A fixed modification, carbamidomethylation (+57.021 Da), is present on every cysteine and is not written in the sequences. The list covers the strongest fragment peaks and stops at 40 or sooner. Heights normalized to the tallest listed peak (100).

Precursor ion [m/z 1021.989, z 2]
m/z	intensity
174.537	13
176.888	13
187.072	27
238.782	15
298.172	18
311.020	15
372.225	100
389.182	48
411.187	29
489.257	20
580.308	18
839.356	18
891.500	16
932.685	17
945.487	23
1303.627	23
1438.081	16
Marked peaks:
- y3, 372.225
- y9, 945.487
- y12, 1303.627
- b4, 411.187
- int GE, 187.072
Ranked matches:
  [Gln->pyro-Glu]-QLGEVTEQTEGTAACIPQK (prob. 0.60)
  other (prob. 0.40)

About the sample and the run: This one is from Homo sapiens. Sample conditions: material: nuclear extract; genotype: doxycycline-inducible 3xFlag-VCX3A; extract: anti-Flag immunoprecipitate. Digestion was done with trypsin. For these measurements the instrument was Q Exactive HF and fragmentation was done by HCD.